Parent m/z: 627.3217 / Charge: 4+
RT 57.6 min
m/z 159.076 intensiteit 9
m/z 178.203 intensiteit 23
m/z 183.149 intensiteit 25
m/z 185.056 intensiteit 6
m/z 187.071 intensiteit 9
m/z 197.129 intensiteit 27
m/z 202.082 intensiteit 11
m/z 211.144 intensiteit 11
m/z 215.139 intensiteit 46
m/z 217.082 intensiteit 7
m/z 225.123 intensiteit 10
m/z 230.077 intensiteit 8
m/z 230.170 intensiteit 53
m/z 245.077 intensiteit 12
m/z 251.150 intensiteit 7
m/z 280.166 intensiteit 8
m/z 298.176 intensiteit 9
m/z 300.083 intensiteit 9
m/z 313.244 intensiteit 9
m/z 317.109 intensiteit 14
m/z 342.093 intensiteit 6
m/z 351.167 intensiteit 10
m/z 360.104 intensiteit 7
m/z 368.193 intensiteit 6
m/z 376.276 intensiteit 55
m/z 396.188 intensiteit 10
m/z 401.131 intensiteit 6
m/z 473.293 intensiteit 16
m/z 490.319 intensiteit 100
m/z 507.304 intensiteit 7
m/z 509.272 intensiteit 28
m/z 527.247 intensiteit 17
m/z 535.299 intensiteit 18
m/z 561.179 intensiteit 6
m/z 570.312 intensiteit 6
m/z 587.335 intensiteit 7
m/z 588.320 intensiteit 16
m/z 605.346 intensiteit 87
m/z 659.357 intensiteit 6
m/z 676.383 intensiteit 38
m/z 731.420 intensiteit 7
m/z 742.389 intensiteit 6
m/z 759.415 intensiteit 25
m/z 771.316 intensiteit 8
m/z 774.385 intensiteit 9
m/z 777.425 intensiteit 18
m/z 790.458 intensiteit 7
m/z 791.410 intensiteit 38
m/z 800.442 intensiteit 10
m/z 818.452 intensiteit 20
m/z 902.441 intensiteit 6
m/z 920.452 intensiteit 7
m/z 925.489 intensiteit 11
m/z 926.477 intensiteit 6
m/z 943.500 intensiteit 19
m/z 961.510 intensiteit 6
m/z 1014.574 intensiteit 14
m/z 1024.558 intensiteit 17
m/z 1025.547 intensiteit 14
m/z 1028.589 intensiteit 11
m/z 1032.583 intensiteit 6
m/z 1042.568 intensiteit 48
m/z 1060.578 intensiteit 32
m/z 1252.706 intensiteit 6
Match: EIGNLLHPSVPISNDEDADNK[+229.1629] (confidence 90%)
Theoretical neutral mass: 2505.2550 Da
Mass error: +1.1 ppm
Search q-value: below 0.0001
Protein: Serine--tRNA ligase, cytoplasmic (Sars1, P26638)
Protein's organism: Mus musculus
Precursor neutral mass: 2505.258 Da
Explained peaks: 376.28 -> y1 | 490.32 -> y2 | 605.35 -> y3 | 676.38 -> y4 | 791.41 -> y5 | 920.45 -> y6 | 777.43 -> b7 | 961.51 -> b9 | 1060.58 -> b10 | 473.29 -> y2-NH3 | 587.34 -> y3-H2O | 588.32 -> y3-NH3 | 659.36 -> y4-NH3 | 774.39 -> y5-NH3 | 902.44 -> y6-H2O | 225.12 -> b2-H2O | 396.19 -> b4-H2O | 509.27 -> b5-H2O | 759.42 -> b7-H2O | 943.50 -> b9-H2O | 1042.57 -> b10-H2O | 570.31 -> b11-H2O++ | 1252.71 -> b12-H2O | 215.14 -> a2 | 1032.58 -> a10 | 159.08 -> DA-CO internal | 183.15 -> PI-CO internal | 187.07 -> DA internal | 197.13 -> VP internal | 202.08 -> SN internal | 211.14 -> PI internal | 217.08 -> DE-CO internal | 230.08 -> ND internal | 245.08 -> DE internal | 251.15 -> LH internal | 280.17 -> PIS-H2O internal | 298.18 -> PIS internal | 317.11 -> SND internal | 342.09 -> DED-H2O internal | 360.10 -> DED internal | 527.25 -> PISND internal | 230.17 -> whole tag

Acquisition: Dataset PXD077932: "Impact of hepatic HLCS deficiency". Organism: Mus musculus. Sample details: run type: fraction series; material: liver; genotype: Hlcs floxed; time: 24 h fasted; tmt mix: eGFP-injected control and iCre-injected Hlcs liver knockout; fraction: 21. The protease used was trypsin. Fragmentation by HCD; spectra measured on Orbitrap Fusion Lumos.